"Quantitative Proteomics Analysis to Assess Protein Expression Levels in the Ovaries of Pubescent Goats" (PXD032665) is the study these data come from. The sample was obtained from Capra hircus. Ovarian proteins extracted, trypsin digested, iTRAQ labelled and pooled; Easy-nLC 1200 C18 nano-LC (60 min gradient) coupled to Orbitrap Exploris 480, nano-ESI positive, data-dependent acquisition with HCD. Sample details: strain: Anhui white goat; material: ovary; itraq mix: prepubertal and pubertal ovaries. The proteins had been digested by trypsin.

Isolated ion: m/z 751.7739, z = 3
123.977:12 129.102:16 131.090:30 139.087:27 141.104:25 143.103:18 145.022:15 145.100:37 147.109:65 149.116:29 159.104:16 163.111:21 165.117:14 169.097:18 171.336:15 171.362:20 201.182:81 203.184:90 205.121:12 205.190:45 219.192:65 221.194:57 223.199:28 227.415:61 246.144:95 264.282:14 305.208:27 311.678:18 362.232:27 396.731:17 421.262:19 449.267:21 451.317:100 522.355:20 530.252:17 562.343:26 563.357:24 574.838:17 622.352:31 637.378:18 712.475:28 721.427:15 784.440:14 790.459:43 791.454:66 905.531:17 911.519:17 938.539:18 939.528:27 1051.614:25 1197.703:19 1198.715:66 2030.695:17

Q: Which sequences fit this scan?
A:
- [+304.2054]-GLM[+15.9949]VALVTPPAVFDAK[+304.2054] [0.99]

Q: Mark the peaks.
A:
mz,ion
451.317,y1
522.355,y2
637.378,y3
784.440,y4
1051.614,y7
574.838,y8++
362.232,b1
622.352,b3
721.427,b4
905.531,b6

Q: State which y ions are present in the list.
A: y1, y2, y3, y4, y7 and y8.

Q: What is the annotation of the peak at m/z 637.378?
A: At m/z 637.378 the ion is y3, which denotes the last 3 residues (DAK), charge 1+.

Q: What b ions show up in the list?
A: b1, b3, b4 and b6.